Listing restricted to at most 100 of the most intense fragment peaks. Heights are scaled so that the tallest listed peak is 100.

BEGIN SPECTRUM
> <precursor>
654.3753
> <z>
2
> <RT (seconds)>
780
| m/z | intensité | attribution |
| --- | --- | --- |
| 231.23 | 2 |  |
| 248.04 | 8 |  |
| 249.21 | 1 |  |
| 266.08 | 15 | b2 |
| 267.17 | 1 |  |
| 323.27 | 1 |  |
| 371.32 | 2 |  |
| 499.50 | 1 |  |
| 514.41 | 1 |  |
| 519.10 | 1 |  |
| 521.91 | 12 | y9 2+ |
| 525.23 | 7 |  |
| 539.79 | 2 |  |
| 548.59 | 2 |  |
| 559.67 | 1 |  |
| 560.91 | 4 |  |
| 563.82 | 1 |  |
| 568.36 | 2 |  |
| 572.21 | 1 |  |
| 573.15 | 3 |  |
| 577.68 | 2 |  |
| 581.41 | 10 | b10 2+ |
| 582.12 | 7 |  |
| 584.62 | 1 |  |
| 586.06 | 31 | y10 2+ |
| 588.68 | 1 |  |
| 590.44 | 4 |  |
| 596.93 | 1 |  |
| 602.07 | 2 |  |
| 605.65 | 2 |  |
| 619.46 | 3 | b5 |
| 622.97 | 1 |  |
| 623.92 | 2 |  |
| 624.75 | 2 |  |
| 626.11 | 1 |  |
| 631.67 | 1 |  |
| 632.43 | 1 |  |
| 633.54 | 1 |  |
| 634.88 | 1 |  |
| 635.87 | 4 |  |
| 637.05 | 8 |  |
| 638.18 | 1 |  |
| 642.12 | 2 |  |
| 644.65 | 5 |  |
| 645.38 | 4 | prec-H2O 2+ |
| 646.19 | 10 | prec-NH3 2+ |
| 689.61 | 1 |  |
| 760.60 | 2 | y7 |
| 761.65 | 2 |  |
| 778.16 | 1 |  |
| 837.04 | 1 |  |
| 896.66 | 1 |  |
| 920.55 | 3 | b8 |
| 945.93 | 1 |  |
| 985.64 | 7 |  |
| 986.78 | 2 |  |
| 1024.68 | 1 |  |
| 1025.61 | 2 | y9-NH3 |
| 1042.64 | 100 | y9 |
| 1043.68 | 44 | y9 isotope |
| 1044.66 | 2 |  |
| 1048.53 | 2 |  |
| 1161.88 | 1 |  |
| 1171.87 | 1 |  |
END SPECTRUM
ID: HKPK[Carbamidomethyl]ATAEQLK
Assignment confidence: 90%
Not ruled out: n/a
Mods: carbamidomethylation on K4 | Error: +0.2 ppm | Share of listed intensity explained: 67% | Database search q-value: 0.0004 | Source protein: Albumin (Alb, P07724) | Protein positions: 559-569 | Taxon: Mus musculus | Observed mass: 1306.736 Da | Order not shown by the fragments: P3-K4, T6-E8, Q9-L10

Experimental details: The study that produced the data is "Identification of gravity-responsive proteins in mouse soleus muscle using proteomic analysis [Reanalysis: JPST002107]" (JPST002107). Sample from Mus musculus. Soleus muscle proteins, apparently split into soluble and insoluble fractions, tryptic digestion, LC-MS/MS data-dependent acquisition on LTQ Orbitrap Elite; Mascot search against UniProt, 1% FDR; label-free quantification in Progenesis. Peptides were produced with trypsin as the protease. Fragmentation was carried out by CID, with LTQ Orbitrap Elite as the instrument. MS2 resolution: low (0.5 m/z tolerance).